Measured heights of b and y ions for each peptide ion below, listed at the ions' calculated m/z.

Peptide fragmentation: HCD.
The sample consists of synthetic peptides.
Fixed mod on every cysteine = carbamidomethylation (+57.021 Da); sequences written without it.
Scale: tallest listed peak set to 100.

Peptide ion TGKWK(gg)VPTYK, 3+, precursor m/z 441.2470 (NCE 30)
147.113	19	y1
159.076	7	b2
237.129	3	b4++
254.642	22	y4++
287.171	5	b3
310.176	32	y2
358.198	9	b5++
407.732	3	b6++
411.224	20	y3
473.251	11	b4
508.277	100	y4
518.285	9	y7++
582.332	17	y8++
607.345	20	y5
610.843	32	y9++
715.389	14	b5
814.457	6	b6
849.483	6	y6
1035.562	8	y7

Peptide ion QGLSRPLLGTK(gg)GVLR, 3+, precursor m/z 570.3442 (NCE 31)
175.119	26	y1
186.087	11	b2
288.203	13	y2
299.171	10	b3
343.719	21	y5++
376.724	3	b7++
387.271	7	y3
394.243	27	y6++
422.754	21	y7++
444.293	100	y4
479.296	11	y8++
542.305	2	b5
584.364	17	y10++
662.415	10	y11++
686.431	38	y5
705.931	58	y12++
762.473	50	y13++
787.478	19	y6
790.983	73	y14++
844.500	56	y7
865.525	5	b8
922.547	4	b9
957.584	11	y8
1023.595	12	b10
1167.721	4	y10

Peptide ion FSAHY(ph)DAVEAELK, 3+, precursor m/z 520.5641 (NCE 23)
147.113	10	y1
235.108	6	b2
260.197	22	y2
344.697	14	y6++
389.239	3	y3
401.134	12	b6++
436.652	17	b7++
460.277	31	y4
486.187	8	b8++
550.708	8	b9++
586.226	2	b10++
589.319	100	y5
627.774	8	y10++
663.292	31	y11++
688.388	17	y6
706.808	58	y12++
759.425	3	y7
801.260	6	b6
872.297	81	b7
971.366	15	b8

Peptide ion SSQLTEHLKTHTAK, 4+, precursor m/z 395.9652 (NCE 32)
147.113	100	y1
175.071	37	b2
218.150	39	y2
319.198	30	y3
343.203	7	y6++
389.216	35	y10+++
399.745	7	y7++
456.257	23	y4
468.275	83	y8++
532.796	18	y9++
557.304	44	y5
583.320	78	y10++
639.862	33	y11++
685.399	57	y6
798.483	37	y7
935.542	9	y8

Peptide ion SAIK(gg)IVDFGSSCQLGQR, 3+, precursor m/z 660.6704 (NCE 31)
159.076	25	b2
175.119	29	y1
272.160	12	b3
303.178	13	y2
360.199	100	y3
381.190	16	y6++
424.706	11	y7++
473.283	70	y4
514.298	23	b4
601.342	67	y5
627.382	17	b5
627.780	9	y11++
726.451	15	b6
761.372	72	y6
841.478	17	b7
848.404	72	y7
854.925	26	y14++
935.436	48	y8
992.458	77	y9
1139.526	15	y10
1254.553	27	y11
1353.622	16	y12

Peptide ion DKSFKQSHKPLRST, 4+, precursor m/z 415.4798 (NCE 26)
120.066	15	y1
244.129	6	b2
287.171	60	y5++
303.666	4	b5++
351.219	12	y6++
362.861	71	b9+++
363.199	41	y3
419.748	5	y7++
443.586	5	y11+++
463.264	22	y8++
472.597	57	y12+++
476.283	8	y4
478.230	9	b4
479.741	11	b8++
515.295	8	y13+++
527.294	24	y9++
543.788	21	b9++
573.336	100	y5
591.341	7	y10++
606.325	8	b5
701.430	4	y6

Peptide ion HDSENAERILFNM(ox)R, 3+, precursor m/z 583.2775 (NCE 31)
175.119	6	y1
253.093	29	b2
469.168	2	b4
470.199	2	b8++
483.271	2	y7++
526.741	2	b9++
583.266	100	y4
640.332	2	y10++
654.248	2	b6
656.818	2	b11++
696.350	4	y5
704.854	2	y11++
713.839	2	b12++
748.370	24	y12++
805.883	33	y13++